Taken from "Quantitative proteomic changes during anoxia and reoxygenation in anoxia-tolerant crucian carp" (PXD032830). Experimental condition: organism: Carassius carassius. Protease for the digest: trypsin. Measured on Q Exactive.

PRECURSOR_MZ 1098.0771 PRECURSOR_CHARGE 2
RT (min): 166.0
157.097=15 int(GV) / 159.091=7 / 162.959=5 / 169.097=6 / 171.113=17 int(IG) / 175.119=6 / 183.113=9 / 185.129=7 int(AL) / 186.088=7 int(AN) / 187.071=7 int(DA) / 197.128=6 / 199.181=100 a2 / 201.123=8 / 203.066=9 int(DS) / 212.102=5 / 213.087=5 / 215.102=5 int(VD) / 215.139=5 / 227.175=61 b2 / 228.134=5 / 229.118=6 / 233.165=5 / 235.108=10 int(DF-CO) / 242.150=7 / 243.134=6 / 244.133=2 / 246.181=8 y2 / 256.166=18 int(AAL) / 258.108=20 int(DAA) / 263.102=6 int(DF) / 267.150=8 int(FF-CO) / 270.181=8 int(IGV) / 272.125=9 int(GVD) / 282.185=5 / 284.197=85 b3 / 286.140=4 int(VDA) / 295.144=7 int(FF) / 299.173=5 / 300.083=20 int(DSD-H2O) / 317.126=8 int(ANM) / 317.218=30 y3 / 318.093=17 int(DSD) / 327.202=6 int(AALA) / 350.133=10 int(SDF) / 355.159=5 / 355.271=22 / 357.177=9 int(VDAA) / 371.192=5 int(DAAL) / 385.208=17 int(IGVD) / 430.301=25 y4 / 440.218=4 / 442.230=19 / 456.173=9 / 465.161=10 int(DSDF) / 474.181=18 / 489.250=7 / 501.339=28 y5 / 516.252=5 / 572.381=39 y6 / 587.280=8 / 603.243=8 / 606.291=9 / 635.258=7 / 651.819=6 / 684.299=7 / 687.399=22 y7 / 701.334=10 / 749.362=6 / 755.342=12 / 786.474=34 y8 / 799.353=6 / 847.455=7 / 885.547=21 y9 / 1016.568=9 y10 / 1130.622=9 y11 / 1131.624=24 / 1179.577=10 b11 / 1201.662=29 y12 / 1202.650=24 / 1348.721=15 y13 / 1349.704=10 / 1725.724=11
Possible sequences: {"IIGVDSDFFANMVVDAALAVK": "99%"}
Molecular formula: C100H159N23O30S; Calculated mass: 2194.1344 Da; Bond coverage: 14 of 20; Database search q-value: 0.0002; Stretches of unproven order: V4-F8, V20-K21